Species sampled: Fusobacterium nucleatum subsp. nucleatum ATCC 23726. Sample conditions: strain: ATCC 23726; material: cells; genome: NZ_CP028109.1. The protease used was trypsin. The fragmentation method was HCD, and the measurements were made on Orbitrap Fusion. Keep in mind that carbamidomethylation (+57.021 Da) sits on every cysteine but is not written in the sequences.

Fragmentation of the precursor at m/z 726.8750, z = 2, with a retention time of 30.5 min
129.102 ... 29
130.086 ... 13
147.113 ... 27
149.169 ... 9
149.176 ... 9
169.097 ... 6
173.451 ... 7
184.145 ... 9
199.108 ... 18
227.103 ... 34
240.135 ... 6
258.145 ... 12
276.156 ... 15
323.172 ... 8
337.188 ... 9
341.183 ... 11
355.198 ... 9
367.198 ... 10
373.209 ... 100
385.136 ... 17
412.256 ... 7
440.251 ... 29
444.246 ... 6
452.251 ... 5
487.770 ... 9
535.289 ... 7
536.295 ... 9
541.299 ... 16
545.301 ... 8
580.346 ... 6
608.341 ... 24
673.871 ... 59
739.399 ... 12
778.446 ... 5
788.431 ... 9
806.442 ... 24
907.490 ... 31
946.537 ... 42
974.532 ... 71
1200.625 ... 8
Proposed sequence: (+42.01)-KEVM(+15.99)PAPTPAPEK (95%); K(+42.01)EVM(+15.99)PAPTPAPEK (5%)
Modified residues: acetylation on the N-terminus and oxidation on M4; Calculated mass: 1451.7330 Da; Cleavages seen: 7 of 12; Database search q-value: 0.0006; Species: Fusobacterium nucleatum
Fragment matches for the first candidate: 129.102 y1-H2O, 130.086 y1-NH3, 147.113 y1, 258.145 y2-H2O, 276.156 y2, 355.198 y3-H2O, 367.198 int PAPT, 373.209 y3, 444.246 y4, 535.289 int PAPTPA, 541.299 y5, 739.399 y7, 907.490 y9